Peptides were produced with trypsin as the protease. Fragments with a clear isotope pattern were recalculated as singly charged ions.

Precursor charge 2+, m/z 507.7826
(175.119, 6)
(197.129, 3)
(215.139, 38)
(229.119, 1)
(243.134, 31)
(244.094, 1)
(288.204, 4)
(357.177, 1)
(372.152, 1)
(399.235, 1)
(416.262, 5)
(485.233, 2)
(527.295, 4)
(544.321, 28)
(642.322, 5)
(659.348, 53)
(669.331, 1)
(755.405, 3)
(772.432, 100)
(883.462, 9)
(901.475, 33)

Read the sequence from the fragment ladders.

Precursor (2+) at m/z 507.7826: neutral mass 1013.551 Da.

y series | from C-terminus | start H2O + H+ (19.018):
y1 175.119: +156.101 = R
y2 288.204: +113.085 = L/I
y3 416.262: +128.058 = Q
y4 544.321: +128.059 = Q
y5 659.348: +115.027 = D
y6 772.432: +113.084 = L/I
y7 901.475: +129.043 = E
MH+ minus the last y ion: 113.08 = L/I

LEIDQQLR is the matched peptide, and its calculated mass is 1013.551 Da. The ladders do not distinguish L from I.

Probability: 99%
Assigned peaks:
y1 175.119
a2 215.139
internal ID 229.119
b2 243.134
internal DQ 244.094
y2 288.204
internal IDQ 357.177
internal DQQ 372.152
y3-NH3 399.235
y3 416.262
internal IDQQ 485.233
y4-NH3 527.295
y4 544.321
y5-NH3 642.322
y5 659.348
y6-NH3 755.405
y6 772.432
y7-H2O 883.462
y7 901.475